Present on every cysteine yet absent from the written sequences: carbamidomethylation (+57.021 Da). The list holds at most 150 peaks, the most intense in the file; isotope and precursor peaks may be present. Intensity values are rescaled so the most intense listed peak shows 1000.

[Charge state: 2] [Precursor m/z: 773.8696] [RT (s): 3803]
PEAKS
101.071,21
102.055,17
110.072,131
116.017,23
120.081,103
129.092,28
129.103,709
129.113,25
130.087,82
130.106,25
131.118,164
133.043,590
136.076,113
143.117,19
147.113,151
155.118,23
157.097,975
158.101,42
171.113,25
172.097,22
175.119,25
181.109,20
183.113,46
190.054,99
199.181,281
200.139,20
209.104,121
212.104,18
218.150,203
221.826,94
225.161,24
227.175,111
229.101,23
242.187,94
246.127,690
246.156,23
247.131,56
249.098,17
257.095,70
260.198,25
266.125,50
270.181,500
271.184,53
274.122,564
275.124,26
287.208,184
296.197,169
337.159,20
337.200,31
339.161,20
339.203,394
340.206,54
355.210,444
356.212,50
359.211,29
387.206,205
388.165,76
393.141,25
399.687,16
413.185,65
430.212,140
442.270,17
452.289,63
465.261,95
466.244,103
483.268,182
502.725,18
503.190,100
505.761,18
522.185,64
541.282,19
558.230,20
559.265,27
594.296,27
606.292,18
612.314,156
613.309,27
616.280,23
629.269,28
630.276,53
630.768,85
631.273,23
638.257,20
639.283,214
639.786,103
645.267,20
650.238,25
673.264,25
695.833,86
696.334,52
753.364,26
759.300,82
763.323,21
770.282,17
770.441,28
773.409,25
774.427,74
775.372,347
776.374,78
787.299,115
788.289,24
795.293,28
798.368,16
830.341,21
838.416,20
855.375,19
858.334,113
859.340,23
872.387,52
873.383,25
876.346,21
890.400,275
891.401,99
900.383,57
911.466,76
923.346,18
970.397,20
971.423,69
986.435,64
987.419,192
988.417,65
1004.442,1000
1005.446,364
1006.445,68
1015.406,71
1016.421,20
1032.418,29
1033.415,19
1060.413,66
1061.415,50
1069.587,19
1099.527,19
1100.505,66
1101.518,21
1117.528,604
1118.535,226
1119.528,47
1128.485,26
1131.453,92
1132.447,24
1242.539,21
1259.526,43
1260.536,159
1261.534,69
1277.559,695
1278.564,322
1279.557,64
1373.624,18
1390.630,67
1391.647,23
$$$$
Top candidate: [Carbamyl]-LICINDYEQHAK
Certainty: near certain
Elemental formula: C66H103N19O22S
Calculated monoisotopic mass: 1545.7246 Da
Precursor mass error: +0.0 ppm
Matched intensity: 72%
Protein: 2-Hydroxyacid oxidase 1 (HAO1, Q9UJM8)
Taxon: Homo sapiens
Residues whose order the peaks leave open: D6-Y7
What each peak is: 101.07: imm Q | 102.06: imm E | 110.07: imm H | 129.10: a1+ | 130.09: y1-NH3+ | 130.11: a1+ isotope | 133.04: imm C(cam) | 136.08: imm Y | 147.11: y1+ | 157.10: b1+ | 158.10: b1+ isotope | 181.11: int. HA-CO | 200.14: y2-H2O+ | 209.10: int. HA | 218.15: y2+ | 242.19: a2+ | 246.13: int. IC-CO | 247.13: int. IC-CO isotope | 266.13: int. QH | 270.18: b2+ | 271.18: b2+ isotope | 274.12: int. IC | 275.12: int. IC isotope | 337.20: y3-H2O+ | 355.21: y3+ | 356.21: y3+ isotope | 387.21: int. ICI | 388.17: int. CIN | 393.14: int. NDY | 430.21: b3+ | 465.26: y4-H2O+ | 466.24: y4-NH3+ | 483.27: y4+ | 502.73: y8++ | 503.19: int. CIND | 522.19: int. NDYE | 558.23: int. YEQH | 559.27: y9++ | 594.30: y5-H2O+ | 612.31: y5+ | 630.28: y10-H2O++ | 630.77: y10-NH3++ | 631.27: y10-NH3++ isotope | 639.28: y10++ | 639.79: y10++ isotope | 872.39: y7-H2O+ | 873.38: y7-H2O+ isotope | 890.40: y7+ | 891.40: y7+ isotope | 986.44: y8-H2O+ | 987.42: y8-NH3+ | 988.42: y8-NH3+ isotope | 1004.44: y8+ | 1005.45: y8+ isotope | 1006.45: y8+ 2nd isotope | 1099.53: y9-H2O+ | 1100.51: y9-NH3+ | 1101.52: y9-NH3+ isotope | 1117.53: y9+ | 1118.54: y9+ isotope | 1119.53: y9+ 2nd isotope | 1260.54: y10-NH3+ | 1261.53: y10-NH3+ isotope | 1277.56: y10+ | 1278.56: y10+ isotope | 1279.56: y10+ 2nd isotope | 1373.62: y11-NH3+

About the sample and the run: Organism: Homo sapiens. Sample details: material: liver tissue; method: LC-MS/MS, Q Exactive HF. The proteins underwent trypsin digestion. Ions fragmented via HCD.